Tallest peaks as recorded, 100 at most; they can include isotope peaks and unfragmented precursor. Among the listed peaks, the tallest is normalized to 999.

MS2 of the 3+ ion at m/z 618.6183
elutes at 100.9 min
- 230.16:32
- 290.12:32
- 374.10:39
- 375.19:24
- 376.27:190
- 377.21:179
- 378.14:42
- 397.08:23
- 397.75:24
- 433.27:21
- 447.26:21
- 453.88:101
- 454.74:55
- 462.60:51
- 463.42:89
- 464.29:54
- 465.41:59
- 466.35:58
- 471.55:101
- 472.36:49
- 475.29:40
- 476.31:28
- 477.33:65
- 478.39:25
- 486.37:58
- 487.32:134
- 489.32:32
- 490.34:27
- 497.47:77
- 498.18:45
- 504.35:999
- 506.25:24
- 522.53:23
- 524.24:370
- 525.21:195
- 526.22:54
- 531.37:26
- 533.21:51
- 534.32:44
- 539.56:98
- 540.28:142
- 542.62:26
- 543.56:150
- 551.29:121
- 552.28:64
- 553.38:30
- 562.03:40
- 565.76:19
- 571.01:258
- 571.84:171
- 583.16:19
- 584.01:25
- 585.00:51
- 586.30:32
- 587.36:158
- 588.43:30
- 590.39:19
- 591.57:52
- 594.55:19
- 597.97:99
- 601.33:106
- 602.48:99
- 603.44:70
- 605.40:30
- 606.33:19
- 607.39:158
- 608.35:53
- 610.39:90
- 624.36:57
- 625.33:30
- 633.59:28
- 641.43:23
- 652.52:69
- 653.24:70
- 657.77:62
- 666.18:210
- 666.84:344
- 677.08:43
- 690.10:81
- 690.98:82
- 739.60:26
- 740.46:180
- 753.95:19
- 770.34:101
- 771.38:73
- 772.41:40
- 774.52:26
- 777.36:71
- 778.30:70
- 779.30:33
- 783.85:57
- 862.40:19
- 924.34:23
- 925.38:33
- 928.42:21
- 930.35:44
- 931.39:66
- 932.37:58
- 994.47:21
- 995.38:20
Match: [+229.1629]-YASPEM[+15.9949]C[+57.0215]FVFSDR
Chance of being right: 99%
Modified residues: a TMT 6/10/11-plex tag on the N-terminus, oxidation on M6 and carbamidomethylation on C7
Chemical formula: C79[13C]4H121N18[15N]O25S2
Error: +0.2 ppm
Matched intensity: 17%
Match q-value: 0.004
Protein match: Adenylosuccinate lyase (ADSL, P30566)
Taxon: Homo sapiens
Neutral mass: 1852.833 Da
What each peak is: 290.12 is y2 | 453.88 is b6-H2O^2 | 524.24 is y4 | 539.56 is y8^2 | 551.29 is b3 | 607.39 is b8-H2O^2 | 666.18 is b9^2 | 770.34 is y6 | 777.36 is b5 | 924.34 is b6 | 930.35 is y7

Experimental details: In terms of species, the sample is from Homo sapiens. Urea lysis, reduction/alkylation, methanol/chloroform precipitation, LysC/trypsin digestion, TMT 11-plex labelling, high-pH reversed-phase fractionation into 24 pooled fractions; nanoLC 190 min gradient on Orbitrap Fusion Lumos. Enzymatic digestion was performed using trypsin. Tandem mass spectra were obtained on Orbitrap Fusion Lumos by means of CID fragmentation. Fragment tolerance: 0.5 m/z.